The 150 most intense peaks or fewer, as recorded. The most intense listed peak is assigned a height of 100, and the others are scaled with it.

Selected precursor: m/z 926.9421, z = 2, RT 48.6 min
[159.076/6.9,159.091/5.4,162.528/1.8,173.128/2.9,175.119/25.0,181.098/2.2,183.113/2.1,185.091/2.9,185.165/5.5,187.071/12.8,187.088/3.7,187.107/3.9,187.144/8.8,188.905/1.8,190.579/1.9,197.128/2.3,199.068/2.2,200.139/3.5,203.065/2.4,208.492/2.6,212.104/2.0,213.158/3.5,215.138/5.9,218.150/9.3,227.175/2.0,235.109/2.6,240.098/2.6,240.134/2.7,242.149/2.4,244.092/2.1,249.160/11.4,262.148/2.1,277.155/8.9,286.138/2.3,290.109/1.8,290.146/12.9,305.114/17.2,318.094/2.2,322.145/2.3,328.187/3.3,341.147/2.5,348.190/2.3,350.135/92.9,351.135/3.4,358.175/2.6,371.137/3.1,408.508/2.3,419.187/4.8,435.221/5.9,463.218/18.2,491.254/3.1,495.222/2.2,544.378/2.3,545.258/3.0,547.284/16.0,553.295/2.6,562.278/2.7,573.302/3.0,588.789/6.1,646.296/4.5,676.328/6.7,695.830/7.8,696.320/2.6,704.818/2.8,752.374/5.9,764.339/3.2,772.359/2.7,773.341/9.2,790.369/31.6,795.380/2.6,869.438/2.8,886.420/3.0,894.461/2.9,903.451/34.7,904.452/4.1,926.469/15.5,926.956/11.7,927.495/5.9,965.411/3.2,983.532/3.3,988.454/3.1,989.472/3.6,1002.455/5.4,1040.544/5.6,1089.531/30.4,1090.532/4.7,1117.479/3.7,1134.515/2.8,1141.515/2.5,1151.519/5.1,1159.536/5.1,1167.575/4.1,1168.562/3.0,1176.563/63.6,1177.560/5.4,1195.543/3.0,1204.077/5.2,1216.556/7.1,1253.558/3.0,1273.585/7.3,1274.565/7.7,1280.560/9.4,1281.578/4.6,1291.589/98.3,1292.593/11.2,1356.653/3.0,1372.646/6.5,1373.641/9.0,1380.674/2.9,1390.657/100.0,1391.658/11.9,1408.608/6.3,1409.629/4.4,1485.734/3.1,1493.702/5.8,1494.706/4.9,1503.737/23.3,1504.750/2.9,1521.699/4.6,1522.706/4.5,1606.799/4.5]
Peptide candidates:
1. DAYIVDSWINEKEDR [0.99]
Molecular formula: C81H121N21O29; Monoisotopic mass: 1851.8639 Da; Share of listed intensity explained: 72%; Cleavages seen: 13 of 14; Neutral mass: 1851.870 Da; Order taken from the database: D1-A2
Peak labels: y11 = 1390.657 | y10 = 1291.589 | b3 = 350.135 | y9 = 1176.563 | y7 = 903.451 | y6 = 790.369 | y8 = 1089.531 | y1 = 175.119 | y12 = 1503.737 | b4 = 463.218 | y4 = 547.284 | y2 = 290.146 | b2 = 187.071 | y11 isotope = 1391.658 | int. YI-CO = 249.160 | y10 isotope = 1292.593 | y6-NH3 = 773.341 | y11-NH3 = 1373.641 | int. YI = 277.155 | y11 2+ = 695.830 | y10-NH3 = 1274.565 | y10-H2O = 1273.585 | a2 = 159.076 | y5 = 676.328 | y11-H2O = 1372.646 | y9 2+ = 588.789 | y12 2+ = 752.374 | a4 = 435.221 | int. IV-CO = 185.165 | y9 isotope = 1177.560 | immonium W = 159.091 | b10-H2O = 1159.536 | y3 = 419.187 | y8 isotope = 1090.532 | y10 2+ = 646.296 | y7 isotope = 904.452 | int. IV = 213.158 | b3 isotope = 351.135 | int. IVD = 328.187 | b7 = 764.339 | y12-H2O = 1485.734 | y7-NH3 = 886.420 | y12 isotope = 1504.750 | y6-H2O = 772.359 | int. AY = 235.109 | int. DS = 203.065 | int. AYI = 348.190 | int. NE = 244.092
Probably co-isolated: TLNDMRQEYEQLIAK (2+, m/z 926.47): b2 = 215.138 | y2 = 218.150 | b8 = 988.454 | b9 = 1151.519 | b10 = 1280.560 | b11 = 1408.608 | b12 = 1521.699

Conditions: Sample details: organism: Meandrina meandrites; material: coral nubbin (tissue with skeleton). Digestion was done with trypsin. Instrument of acquisition: Orbitrap Fusion Lumos.